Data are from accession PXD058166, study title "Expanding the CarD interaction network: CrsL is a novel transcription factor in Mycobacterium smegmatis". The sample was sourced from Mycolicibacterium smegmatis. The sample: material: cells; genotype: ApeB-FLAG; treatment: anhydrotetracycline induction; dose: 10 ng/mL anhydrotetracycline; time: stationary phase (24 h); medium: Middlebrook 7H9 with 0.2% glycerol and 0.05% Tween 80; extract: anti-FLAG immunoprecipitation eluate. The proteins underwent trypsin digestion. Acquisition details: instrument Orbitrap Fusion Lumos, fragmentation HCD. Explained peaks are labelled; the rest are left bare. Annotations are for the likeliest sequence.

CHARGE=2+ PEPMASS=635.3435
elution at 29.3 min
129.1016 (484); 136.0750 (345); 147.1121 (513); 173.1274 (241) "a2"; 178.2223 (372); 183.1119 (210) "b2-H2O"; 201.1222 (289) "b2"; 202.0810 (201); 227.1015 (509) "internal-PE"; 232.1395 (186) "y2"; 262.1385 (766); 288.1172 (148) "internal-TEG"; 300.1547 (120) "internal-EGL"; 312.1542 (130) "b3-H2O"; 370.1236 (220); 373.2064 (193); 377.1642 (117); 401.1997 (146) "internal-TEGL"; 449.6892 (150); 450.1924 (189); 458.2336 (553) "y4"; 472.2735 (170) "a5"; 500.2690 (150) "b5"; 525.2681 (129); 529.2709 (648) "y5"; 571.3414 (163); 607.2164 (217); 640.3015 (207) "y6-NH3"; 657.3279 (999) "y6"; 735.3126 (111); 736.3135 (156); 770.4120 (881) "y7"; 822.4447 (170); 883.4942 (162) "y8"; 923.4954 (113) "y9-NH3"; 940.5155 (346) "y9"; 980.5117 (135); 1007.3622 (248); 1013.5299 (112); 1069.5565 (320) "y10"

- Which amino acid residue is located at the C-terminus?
  That is arginine (R).

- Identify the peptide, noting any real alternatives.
  VTEGLIQAPEGR
Probability: 99%

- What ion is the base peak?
  The peak at m/z 657.3279 belongs to y6, i.e. the last 6 residues (QAPEGR), charge 1+.